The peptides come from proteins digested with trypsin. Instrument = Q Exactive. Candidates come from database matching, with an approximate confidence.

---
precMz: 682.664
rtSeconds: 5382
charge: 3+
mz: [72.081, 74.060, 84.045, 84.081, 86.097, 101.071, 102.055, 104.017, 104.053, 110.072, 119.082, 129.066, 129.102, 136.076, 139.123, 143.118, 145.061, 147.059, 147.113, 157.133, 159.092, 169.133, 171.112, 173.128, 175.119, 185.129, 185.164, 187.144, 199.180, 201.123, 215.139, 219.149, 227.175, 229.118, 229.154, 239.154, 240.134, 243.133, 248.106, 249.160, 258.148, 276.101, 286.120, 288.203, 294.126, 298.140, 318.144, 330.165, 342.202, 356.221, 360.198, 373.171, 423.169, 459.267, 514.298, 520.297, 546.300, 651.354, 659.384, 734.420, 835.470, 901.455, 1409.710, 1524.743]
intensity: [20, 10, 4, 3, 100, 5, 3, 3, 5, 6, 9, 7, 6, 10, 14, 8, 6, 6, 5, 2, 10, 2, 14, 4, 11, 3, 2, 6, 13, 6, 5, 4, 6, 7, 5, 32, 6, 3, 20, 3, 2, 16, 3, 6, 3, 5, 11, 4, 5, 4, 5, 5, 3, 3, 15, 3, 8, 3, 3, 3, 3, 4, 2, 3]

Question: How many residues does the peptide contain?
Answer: Its length is 16 residues.

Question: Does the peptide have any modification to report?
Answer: Modified: yes (propionamide on C2 and propionamide on C6).

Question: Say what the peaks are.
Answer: y1+ +R at 175.119; y2+ +I at 288.203; y4+ +PE at 514.298; y5+ +H at 651.354; y11+ at 1409.710; y12+ +D at 1524.743; b2+ +TC(pam) at 276.101; b3+ +F at 423.169; a1+ at 74.060; a2+ at 248.106; internal LI-CO at 199.180; internal IE-CO at 215.139; internal LI at 227.175; internal IE at 243.133; imm. V at 72.081; imm. E-H2O at 84.045; imm. L/I at 86.097; imm. Q at 101.071; imm. E at 102.055; imm. H at 110.072

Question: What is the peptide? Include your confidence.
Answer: TC(pam)FVDC(pam)LIEQTHPEIR, probability 99%

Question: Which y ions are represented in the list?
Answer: y1, y2, y4, y5, y11 and y12.